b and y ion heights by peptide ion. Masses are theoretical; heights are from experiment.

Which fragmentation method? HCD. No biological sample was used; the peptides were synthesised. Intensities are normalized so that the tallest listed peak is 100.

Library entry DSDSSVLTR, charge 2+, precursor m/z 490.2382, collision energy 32
175.1190 19 y1
203.0663 56 b2
244.6632 1 y4++
276.1666 25 y2
318.0932 17 b3
331.6952 1 y6++
389.2507 66 y3
405.1252 7 b4
488.3191 52 y4
492.1573 2 b5
575.3511 80 y5
591.2256 1 b6
662.3832 100 y6
777.4101 97 y7
864.4421 3 y8

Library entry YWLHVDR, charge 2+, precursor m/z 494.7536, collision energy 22
175.1190 10 y1
263.6403 8 y4++
290.1459 5 y2
320.1823 30 y5++
350.1499 61 b2
389.2143 15 y3
413.2219 34 y6++
463.2340 8 b3
526.2732 62 y4
600.2929 6 b4
639.3573 100 y5
699.3613 3 b5
814.3882 6 b6
825.4366 8 y6

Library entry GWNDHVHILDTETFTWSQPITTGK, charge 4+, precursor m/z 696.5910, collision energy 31
147.1128 8 y1
204.1343 10 y2
244.1080 3 b2
305.1819 12 y3
308.6869 16 y6++
406.2296 23 y4
423.6857 6 b7++
480.2278 9 b8++
509.2718 6 y9++
519.3137 4 y5
536.7698 4 b9++
594.2833 7 b10++
616.3665 100 y6
644.8071 6 b11++
709.3284 25 b12++
744.4250 8 y7
759.8522 27 b13++
809.4044 3 y21+++
831.4570 38 y8
833.3864 15 b14++
846.3641 4 b7
883.9103 18 b15++
959.4482 13 b8
1017.5364 9 y9
1072.5323 4 b9
1118.5841 5 y10
1417.6495 3 b12

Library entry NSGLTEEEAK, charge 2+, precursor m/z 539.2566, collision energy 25
147.1128 4 y1
202.0822 45 b2
218.1499 12 y2
259.1037 32 b3
347.1925 3 y3
372.1878 16 b4
410.2083 6 y7++
473.2354 8 b5
476.2351 12 y4
482.2351 16 y9++
605.2777 21 y5
706.3254 99 y6
819.4094 22 y7
876.4309 100 y8
963.4630 17 y9

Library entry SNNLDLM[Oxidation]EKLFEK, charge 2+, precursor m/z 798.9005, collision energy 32
147.1128 47 y1
202.0822 100 b2
276.1554 44 y2
316.1252 79 b3
423.2238 50 y3
429.2092 29 b4
527.2861 13 y8++
536.3079 36 y4
664.4028 33 y5
698.3630 22 y11++
940.4808 17 y7
1053.5649 27 y8
1168.5918 63 y9
1174.5773 13 b10
1281.6759 15 y10